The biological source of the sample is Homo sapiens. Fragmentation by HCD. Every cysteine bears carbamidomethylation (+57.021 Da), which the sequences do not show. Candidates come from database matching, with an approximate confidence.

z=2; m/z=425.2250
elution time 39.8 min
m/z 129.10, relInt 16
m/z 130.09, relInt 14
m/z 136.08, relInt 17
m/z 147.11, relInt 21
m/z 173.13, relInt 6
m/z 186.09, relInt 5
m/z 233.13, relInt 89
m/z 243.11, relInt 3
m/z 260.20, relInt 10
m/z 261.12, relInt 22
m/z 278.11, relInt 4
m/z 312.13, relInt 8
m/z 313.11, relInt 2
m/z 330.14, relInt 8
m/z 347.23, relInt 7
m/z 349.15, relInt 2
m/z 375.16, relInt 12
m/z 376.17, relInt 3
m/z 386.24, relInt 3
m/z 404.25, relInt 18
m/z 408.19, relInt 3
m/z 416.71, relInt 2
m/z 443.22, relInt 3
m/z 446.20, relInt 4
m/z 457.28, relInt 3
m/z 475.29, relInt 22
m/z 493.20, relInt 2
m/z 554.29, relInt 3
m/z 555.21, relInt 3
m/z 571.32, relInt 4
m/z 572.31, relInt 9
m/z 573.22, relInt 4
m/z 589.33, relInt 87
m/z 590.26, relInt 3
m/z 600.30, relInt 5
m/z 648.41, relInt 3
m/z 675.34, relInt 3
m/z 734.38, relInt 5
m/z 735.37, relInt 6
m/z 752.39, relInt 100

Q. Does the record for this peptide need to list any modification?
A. No.

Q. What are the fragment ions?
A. y1-H2O 129.10 | y1-NH3 130.09 | imm. Y 136.08 | y1 147.11 | internal NA 186.09 | a2 233.13 | internal NAG 243.11 | y2 260.20 | b2 261.12 | internal YN 278.11 | internal NAGS 330.14 | y3 347.23 | internal YNA 349.15 | b3 375.16 | y4-H2O 386.24 | y4 404.25 | precursor-NH3^2 416.71 | b4 446.20 | y5-H2O 457.28 | y5 475.29 | y6-H2O 571.32 | b6-NH3 573.22 | y6 589.33 | b6 590.26 | y7-H2O 734.38 | y7 752.39

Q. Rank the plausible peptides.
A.
#1 PYNAGSLK, 99%